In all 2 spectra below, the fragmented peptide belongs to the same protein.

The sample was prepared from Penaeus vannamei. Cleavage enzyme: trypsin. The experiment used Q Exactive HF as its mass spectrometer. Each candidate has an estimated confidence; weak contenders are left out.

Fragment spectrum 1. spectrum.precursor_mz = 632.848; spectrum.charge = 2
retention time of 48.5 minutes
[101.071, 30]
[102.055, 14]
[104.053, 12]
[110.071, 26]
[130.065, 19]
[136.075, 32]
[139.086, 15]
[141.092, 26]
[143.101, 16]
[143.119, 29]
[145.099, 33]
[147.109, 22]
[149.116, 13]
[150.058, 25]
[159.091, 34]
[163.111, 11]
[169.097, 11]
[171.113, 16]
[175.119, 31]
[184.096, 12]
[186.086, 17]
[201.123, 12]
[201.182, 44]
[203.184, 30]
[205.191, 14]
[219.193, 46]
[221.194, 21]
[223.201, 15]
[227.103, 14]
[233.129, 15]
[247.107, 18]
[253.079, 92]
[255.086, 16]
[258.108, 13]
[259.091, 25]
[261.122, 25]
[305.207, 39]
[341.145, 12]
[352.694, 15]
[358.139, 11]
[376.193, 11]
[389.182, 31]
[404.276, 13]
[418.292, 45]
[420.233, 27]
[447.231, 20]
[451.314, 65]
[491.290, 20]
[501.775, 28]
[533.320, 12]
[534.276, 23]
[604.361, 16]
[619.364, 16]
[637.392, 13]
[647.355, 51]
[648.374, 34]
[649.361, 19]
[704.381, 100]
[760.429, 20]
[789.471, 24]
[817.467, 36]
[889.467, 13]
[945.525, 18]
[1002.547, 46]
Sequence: [iTRAQ8plex]-DGGIGIQGIM
Reliability: 0.99
Interpreted peaks:
- 704.381: b5
- 647.355: b4
- 1002.547: b8
- 817.467: b6
- 101.071: imm(Q)
- 420.233: b1
- 150.058: y1
- 789.471: a6
- 534.276: b3
- 945.525: b7
- 619.364: a4
- 104.053: imm(M)

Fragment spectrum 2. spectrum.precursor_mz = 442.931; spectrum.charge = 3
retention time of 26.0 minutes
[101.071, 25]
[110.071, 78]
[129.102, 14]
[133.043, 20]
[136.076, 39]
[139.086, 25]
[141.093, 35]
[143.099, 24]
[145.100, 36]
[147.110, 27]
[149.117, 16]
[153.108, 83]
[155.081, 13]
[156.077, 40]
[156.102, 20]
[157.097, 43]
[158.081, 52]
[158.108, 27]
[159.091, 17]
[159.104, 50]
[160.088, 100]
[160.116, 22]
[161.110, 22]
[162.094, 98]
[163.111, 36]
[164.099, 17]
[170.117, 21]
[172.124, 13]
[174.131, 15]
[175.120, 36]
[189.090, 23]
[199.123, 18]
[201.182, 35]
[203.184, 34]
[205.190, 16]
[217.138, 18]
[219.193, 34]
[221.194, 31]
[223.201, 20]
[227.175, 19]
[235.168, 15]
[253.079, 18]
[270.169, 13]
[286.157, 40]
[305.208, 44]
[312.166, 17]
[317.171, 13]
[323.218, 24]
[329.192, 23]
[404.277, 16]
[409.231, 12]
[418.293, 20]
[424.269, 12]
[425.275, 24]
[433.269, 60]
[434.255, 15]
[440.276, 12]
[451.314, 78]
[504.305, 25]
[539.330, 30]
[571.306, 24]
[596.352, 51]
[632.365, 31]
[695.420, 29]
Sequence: [iTRAQ8plex]-QAQVGPIGPR
Reliability: 0.99
Interpreted peaks:
- 433.269: b1
- 596.352: y6
- 175.120: y1
- 632.365: b3
- 539.330: y5
- 695.420: y7
- 504.305: b2
- 101.071: imm(Q)
- 329.192: y3
- 312.166: y3-NH3
- 270.169: y5²⁺
- 424.269: y4-H2O

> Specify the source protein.
Fibril-forming collagen alpha chain-like (C7M84_006818, A0A423TE44).